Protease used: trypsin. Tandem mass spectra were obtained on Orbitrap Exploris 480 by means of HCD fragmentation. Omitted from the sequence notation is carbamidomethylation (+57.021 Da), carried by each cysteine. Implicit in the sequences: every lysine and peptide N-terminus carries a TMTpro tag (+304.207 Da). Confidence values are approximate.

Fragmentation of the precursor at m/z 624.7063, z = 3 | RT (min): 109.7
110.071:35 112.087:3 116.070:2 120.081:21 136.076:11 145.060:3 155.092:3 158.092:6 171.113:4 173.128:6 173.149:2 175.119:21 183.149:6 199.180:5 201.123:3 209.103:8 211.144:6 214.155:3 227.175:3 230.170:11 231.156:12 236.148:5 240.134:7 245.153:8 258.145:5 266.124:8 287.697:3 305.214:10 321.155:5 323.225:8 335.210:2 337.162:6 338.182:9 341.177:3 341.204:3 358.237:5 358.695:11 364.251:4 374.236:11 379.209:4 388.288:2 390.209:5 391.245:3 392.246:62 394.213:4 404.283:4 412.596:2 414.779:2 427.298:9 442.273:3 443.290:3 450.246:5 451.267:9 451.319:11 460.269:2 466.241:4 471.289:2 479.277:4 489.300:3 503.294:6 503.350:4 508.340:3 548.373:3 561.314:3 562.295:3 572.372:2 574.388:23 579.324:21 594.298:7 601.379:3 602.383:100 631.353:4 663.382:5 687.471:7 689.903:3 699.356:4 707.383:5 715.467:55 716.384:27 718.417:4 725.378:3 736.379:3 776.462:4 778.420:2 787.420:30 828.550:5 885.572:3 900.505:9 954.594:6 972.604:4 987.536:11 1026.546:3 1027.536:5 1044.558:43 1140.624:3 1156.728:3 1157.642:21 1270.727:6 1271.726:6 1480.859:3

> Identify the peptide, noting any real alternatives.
{"SPILLGSLAHQIYR": "99%"}

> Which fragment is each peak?
175.119  y1 +R
338.182  y2 +Y
451.267  y3 +I
579.324  y4 +Q
716.384  y5 +H
358.695  y5^2
787.420  y6 +A
394.213  y6^2
900.505  y7 +L
987.536  y8 +S
1044.558  y9 +G
1157.642  y10 +L
1270.727  y11 +L
1480.859  y13 +PI
392.246  b1 +S
489.300  b2 +P
602.383  b3 +I
715.467  b4 +L
828.550  b5 +L
885.572  b6 +G
972.604  b7 +S
1156.728  b9 +LA
158.092  y1-17
321.155  y2-17
561.314  y4-18
562.295  y4-17
699.356  y5-17
1026.546  y9-18
1027.536  y9-17
1140.624  y10-17
471.289  b2-18
954.594  b7-18
364.251  a1
574.388  a3
687.471  a4
145.060  int GS
171.113  int LG
173.128  int SL-28
183.149  int PI-28
199.180  int IL-28
201.123  int SL
209.103  int AH
211.144  int PI
227.175  int IL
240.134  int LGS-18
258.145  int LGS
266.124  int HQ
337.162  int AHQ
379.209  int HQI
450.246  int LAHQ
110.071  imm(H)
112.087  imm(R-17)
136.076  imm(Y)
305.214  cleaved tag
1271.726  y11+i

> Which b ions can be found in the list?
b1, b2, b3, b4, b5, b6, b7 and b9.